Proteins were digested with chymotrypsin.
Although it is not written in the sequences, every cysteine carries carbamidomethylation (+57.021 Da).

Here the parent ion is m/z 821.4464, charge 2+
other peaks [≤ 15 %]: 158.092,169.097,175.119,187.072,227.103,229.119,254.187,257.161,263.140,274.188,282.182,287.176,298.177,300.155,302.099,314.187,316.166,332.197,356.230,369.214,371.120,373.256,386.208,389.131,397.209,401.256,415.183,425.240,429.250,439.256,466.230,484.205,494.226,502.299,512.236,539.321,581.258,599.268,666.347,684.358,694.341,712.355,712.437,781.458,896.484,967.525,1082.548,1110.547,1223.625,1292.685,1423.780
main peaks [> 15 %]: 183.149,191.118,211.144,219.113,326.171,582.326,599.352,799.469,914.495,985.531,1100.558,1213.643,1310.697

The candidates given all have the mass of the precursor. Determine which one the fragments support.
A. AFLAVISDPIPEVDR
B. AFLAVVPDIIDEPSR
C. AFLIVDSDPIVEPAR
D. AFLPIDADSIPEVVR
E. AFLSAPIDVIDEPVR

D, peptide AFLPIDADSIPEVVR. b and y ions matched to peaks: 7 for A, 6 for B, 7 for C, 16 for D and 7 for E.

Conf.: 99%
Ions assigned: {"175.12": "y1", "274.19": "y2", "373.26": "y3", "502.30": "y4", "599.35": "y5", "712.44": "y6", "799.47": "y7", "914.50": "y8", "985.53": "y9", "1100.56": "y10", "1213.64": "y11", "1310.70": "y12", "1423.78": "y13", "219.11": "b2", "332.20": "b3", "429.25": "b4", "158.09": "y1-NH3", "257.16": "y2-NH3", "356.23": "y3-NH3", "582.33": "y5-NH3", "781.46": "y7-H2O", "896.48": "y8-H2O", "967.53": "y9-H2O", "1082.55": "y10-H2O", "1292.69": "y12-H2O", "314.19": "b3-H2O", "191.12": "a2", "401.26": "a4", "183.15": "internal LP-CO", "187.07": "internal DA", "211.14": "internal LP", "227.10": "internal PE", "229.12": "internal ID", "298.18": "internal SIP", "300.16": "internal IDA", "302.10": "internal DAD", "326.17": "internal PID", "389.13": "internal DADS", "397.21": "internal PIDA", "415.18": "internal IDAD", "425.24": "internal PEVV", "439.26": "internal LPID", "512.24": "internal PIDAD", "599.27": "internal PIDADS"}